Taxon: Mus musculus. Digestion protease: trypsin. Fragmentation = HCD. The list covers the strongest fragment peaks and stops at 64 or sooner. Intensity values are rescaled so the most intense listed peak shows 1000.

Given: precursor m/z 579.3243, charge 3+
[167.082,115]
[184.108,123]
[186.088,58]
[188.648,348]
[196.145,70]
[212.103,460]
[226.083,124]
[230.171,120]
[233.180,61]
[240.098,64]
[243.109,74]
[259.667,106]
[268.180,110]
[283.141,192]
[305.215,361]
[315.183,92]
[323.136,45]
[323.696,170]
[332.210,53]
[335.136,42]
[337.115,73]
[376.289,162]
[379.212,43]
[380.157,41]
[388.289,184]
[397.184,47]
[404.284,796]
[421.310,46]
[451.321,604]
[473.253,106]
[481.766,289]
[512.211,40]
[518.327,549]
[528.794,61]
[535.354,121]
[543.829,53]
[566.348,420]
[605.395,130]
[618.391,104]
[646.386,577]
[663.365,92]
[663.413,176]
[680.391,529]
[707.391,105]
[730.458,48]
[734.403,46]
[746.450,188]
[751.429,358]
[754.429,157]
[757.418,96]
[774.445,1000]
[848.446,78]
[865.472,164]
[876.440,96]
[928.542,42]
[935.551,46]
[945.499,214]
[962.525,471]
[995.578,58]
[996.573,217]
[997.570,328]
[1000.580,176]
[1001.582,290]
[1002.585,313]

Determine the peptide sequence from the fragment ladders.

The 3+ precursor at m/z 579.3243 corresponds to a neutral mass of 1734.951 Da.

y ladder as read from the C-terminus, with water plus a proton (19.018) as the base:
y1 451.321: +432.303 = K(+304.21)
y2 566.348: +115.027 = D
y3 680.391: +114.043 = N
y4 751.429: +71.038 = A
y5 865.472: +114.043 = N
y6 962.525: +97.053 = P
From the final y ion to the full peptide (MH+): 773.43 = an unread stretch

Series: b; read from: N-terminus; start: a proton (1.007):
b1 404.284: +403.277 = V with the terminal +304.21
b2 518.327: +114.043 = N
b3 646.386: +128.059 = Q
b4 774.445: +128.059 = Q

For the matched peptide, (+304.21)-VNQQPNANDK(+304.21), the calculated mass is 1734.951 Da.

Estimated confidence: almost certain, 99%
Interpreted peaks:
184.108,int(PN-28)
186.088,int(NA)
212.103,int(PN)
243.109,int(NQ)
283.141,int(PNA)
305.215,cleaved tag
376.289,a1
397.184,int(PNAN)
404.284,b1
451.321,y1
473.253,y6-17^2
481.766,y6^2
512.211,int(PNAND)
518.327,b2
566.348,y2
618.391,a3
646.386,b3
663.365,y3-17
680.391,y3
734.403,y4-17
746.450,a4
751.429,y4
757.418,b4-17
774.445,b4
848.446,y5-17
865.472,y5
945.499,y6-17
962.525,y6